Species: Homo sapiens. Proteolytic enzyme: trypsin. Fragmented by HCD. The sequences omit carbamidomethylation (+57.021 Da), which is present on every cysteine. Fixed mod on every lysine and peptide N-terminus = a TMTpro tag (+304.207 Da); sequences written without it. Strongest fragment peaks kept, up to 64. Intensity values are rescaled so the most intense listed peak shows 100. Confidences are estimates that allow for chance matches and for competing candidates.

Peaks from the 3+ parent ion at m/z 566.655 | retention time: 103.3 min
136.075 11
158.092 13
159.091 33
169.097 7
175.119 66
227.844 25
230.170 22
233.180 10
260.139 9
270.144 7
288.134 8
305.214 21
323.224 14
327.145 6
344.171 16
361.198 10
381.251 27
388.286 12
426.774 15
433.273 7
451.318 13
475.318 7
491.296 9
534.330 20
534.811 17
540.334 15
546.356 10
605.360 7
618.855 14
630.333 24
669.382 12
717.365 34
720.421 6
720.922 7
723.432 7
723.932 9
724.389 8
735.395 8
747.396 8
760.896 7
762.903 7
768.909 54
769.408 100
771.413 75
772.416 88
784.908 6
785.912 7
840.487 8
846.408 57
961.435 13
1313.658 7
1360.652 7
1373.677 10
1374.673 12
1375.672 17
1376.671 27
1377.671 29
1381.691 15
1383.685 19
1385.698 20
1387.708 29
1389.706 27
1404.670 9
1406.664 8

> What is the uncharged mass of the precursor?
1696.943 Da, the result of (m/z minus 1.00728) times 3.

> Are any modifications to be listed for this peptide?
No, nothing to report.

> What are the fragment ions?
  175.119 y1
  846.408 y7
  717.365 y6
  159.091 imm(W)
  630.333 y5
  305.214 tag ion
  534.811 b4^2
  344.171 y2-NH3
  426.774 b2^2
  618.855 b6^2
  158.092 y1-NH3
  961.435 y8
  669.382 b7^2
  361.198 y2
  491.296 b3^2
  270.144 internal-PAT

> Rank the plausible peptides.
KDESPATWR
Est. probability: 99%
Not ruled out: none found